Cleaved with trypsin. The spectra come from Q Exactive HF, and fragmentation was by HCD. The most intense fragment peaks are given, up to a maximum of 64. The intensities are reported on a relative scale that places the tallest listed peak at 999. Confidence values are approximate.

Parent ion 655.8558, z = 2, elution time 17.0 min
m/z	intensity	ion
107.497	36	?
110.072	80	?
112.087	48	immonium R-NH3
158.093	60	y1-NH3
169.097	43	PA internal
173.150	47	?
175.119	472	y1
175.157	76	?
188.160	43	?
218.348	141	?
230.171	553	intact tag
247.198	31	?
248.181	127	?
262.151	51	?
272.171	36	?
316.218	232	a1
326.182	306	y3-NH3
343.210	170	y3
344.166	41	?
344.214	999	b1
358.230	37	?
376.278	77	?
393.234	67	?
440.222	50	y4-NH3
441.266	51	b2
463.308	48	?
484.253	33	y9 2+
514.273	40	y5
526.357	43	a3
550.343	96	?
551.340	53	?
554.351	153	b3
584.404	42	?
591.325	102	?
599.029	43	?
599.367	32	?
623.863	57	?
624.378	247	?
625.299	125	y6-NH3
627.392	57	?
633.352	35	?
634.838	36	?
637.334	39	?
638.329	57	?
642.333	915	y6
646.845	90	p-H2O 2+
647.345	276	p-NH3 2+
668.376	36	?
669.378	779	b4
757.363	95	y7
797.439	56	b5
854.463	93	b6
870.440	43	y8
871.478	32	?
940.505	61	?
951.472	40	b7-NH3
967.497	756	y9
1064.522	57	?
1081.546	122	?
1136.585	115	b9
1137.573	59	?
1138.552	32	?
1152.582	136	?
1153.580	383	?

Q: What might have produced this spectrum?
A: [TMT6plex]-NPIDQGNPAR (prob. 99%)

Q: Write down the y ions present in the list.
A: y1, y3, y5, y6, y7, y8 and y9.

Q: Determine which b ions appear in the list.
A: b1, b2, b3, b4, b5, b6 and b9.

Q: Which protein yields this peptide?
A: Protein cornichon homolog 2 (Cnih2, Q5BJU5), residues 40 to 49.

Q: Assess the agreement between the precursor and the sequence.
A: Error in ppm: +2.2 (calculated m/z 655.8544).